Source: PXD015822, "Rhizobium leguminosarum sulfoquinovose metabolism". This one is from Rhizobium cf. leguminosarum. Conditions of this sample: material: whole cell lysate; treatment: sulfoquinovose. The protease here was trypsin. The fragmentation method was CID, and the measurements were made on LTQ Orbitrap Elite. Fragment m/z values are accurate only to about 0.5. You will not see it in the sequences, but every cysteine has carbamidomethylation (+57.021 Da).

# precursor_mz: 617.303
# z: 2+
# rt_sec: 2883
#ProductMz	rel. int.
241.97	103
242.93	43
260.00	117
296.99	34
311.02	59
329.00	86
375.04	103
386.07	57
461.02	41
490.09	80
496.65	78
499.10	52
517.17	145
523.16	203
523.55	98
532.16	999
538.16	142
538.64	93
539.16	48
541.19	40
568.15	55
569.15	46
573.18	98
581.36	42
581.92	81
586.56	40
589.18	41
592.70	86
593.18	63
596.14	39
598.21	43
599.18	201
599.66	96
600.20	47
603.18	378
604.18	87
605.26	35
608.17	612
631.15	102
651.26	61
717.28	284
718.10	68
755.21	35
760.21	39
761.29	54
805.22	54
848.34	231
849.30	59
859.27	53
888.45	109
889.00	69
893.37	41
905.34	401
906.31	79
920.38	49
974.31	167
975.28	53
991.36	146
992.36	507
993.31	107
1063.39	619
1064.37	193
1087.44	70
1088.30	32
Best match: AVASGMNPMDLK
How sure: very strong
Formula: C51H88N14O17S2
Share of listed intensity explained: 73%
Backbone bonds with an ion: 10 of 11
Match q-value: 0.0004
Measured neutral mass: 1232.591 Da
Interpreted peaks: y2 (260.00) | y3 (375.04) | y5 (603.18) | y6 (717.28) | y7 (848.34) | y8 (905.34) | y9 (992.36) | y9++ (496.65) | y10 (1063.39) | y10++ (532.16) | y11++ (581.92) | b3 (241.97) | b4 (329.00) | b5 (386.07) | b6 (517.17) | b7 (631.15) | b9 (859.27) | b10 (974.31) | b11 (1087.44) | y10-H2O++ (523.16) | b4-H2O (311.02) | b6-H2O (499.10) | prec-H2O++ (608.17) | y5 isotope (604.18) | y6 isotope (718.10) | y7 isotope (849.30) | y8 isotope (906.31) | y9 isotope (993.31) | y10 isotope (1064.37) | b11 isotope (1088.30)